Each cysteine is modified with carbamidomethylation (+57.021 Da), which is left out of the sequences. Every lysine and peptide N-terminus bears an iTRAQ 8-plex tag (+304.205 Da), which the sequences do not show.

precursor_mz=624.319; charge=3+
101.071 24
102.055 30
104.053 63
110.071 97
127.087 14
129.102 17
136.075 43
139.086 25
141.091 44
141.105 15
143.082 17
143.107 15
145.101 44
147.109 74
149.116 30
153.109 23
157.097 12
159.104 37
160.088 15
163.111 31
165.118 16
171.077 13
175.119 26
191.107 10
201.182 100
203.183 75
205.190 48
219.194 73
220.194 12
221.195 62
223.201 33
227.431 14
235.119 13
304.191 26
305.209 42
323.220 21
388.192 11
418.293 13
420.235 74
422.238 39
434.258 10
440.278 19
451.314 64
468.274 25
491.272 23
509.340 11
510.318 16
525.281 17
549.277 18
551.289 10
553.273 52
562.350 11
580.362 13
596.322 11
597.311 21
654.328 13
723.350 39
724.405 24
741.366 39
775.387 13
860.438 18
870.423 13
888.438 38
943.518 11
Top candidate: YEGSFMQGSEK
Match probability: 99%
Mods: only the fixed ones; Elemental formula: C68[13C]14H127N19[15N]2O26S; Calculated monoisotopic mass: 1869.9392 Da; Matched intensity: 28%; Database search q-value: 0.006; Measured neutral mass: 1869.935 Da; Order not fixed by the main ion series: M6-Q7, G8-S9
Ion assignments: 101.071: Imm-Q | 102.055: Imm-E | 104.053: Imm-M | 136.075: Imm-Y | 305.209: intact tag | 440.278: a(1) | 451.314: y(1) | 468.274: b(1) | 562.350: y(2)-H2O | 580.362: y(2) | 597.311: b(2) | 654.328: b(3) | 723.350: b(4)-H2O | 724.405: y(4) | 741.366: b(4) | 860.438: a(5) | 870.423: b(5)-H2O | 888.438: b(5)

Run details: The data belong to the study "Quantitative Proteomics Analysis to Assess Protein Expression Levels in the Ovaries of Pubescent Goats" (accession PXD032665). Species sampled: Capra hircus. The sample: strain: Anhui white goat; material: ovary; itraq mix: prepubertal and pubertal ovaries. Proteolysis was carried out with trypsin. The mass spectrometer was Q Exactive HF.